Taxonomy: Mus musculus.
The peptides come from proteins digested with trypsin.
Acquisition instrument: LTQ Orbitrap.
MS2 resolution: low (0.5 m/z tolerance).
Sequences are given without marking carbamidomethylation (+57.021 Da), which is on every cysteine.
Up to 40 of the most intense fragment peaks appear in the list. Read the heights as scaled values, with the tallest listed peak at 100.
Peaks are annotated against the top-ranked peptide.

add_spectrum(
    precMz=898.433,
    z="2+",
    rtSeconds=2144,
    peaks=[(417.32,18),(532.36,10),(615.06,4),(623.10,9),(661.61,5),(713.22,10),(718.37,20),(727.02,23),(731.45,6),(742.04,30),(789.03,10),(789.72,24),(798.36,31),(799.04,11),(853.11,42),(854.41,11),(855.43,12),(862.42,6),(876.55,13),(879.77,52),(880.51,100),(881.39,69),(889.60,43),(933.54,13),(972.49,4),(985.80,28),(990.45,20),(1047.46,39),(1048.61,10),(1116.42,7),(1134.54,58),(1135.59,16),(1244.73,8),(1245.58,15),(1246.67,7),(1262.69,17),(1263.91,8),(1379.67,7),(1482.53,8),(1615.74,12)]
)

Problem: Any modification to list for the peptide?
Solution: Yes, the peptide has a heavy SILAC label on R18.

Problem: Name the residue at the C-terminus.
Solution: It is arginine (R).

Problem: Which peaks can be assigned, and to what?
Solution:
417.32  y3 +HVR(+6.02)
532.36  y4 +D
718.37  y6 +GE
876.55  y8 +SA
933.54  y9 +G
990.45  y10 +G
1047.46  y11 +G
1134.54  y12 +S
1262.69  y13 +Q
1482.53  y15 +GY
742.04  y15++
798.36  y16++ +L
1135.59  b13
1379.67  b15 +ED
1615.74  b17 +HV
972.49  y10-H2O
1116.42  y12-H2O
1245.58  y13-NH3
731.45  b7-H2O
889.60  precursor-H2O++
1048.61  y11 iso1

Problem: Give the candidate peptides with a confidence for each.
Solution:
1. SLLGYQSGGGSAGEDHVR(+6.02) | high, 99%